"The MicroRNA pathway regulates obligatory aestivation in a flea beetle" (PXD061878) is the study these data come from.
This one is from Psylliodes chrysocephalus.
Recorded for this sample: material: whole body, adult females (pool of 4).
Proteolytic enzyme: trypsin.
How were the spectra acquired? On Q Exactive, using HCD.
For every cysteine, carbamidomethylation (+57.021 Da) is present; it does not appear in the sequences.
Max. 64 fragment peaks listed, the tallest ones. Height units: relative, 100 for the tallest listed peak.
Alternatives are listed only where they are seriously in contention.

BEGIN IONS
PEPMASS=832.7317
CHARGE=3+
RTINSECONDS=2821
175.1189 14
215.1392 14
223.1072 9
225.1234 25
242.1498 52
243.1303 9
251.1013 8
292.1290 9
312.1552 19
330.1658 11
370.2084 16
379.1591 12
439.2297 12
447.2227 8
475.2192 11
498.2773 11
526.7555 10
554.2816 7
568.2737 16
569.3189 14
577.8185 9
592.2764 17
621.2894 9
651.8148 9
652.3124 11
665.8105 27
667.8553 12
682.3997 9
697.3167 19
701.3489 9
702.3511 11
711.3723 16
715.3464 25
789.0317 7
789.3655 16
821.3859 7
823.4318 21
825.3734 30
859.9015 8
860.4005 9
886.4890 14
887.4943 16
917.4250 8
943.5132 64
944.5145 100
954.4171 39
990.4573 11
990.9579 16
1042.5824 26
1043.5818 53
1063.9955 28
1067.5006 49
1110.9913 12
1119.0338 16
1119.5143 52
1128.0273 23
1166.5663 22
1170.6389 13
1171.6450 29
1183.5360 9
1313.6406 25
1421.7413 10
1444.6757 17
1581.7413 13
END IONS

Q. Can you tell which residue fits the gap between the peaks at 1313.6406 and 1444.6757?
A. The residue mass of methionine (M) is 131.0405, which matches the gap of 131.0351.

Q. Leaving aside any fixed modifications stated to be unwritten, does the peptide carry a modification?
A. The answer is no.

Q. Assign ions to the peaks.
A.
* 175.1189 = y(1)
* 225.1234 = b(2)-NH3
* 242.1498 = b(2)
* 370.2084 = b(3)
* 439.2297 = y(3)
* 526.7555 = b(8)²⁺
* 568.2737 = y(4)
* 592.2764 = b(9)²⁺
* 665.8105 = b(10)²⁺
* 697.3167 = y(5)
* 715.3464 = b(11)²⁺
* 825.3734 = y(6)
* 859.9015 = y(13)²⁺
* 860.4005 = y(13)²⁺+i
* 954.4171 = y(7)
* 990.4573 = y(15)²⁺
* 990.9579 = y(15)²⁺+i
* 1063.9955 = y(16)²⁺
* 1067.5006 = y(8)
* 1119.5143 = y(17)-NH3²⁺
* 1128.0273 = y(17)²⁺
* 1166.5663 = y(9)
* 1183.5360 = b(9)
* 1313.6406 = y(10)
* 1444.6757 = y(11)
* 1581.7413 = y(12)

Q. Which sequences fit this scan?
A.
* LQQFFNHHMFVLEQEEYTR 99%
Further peaks fit a co-eluting peptide: ELSYQVGGFIASHVR, charge 2, m/z 831.93; its peaks: b(3) 330.1658, y(4) 498.2773, y(5) 569.3189, b(5) 621.2894, y(6) 682.3997, y(8) 886.4890, y(9) 943.5132, y(10) 1042.5824, y(11) 1170.6389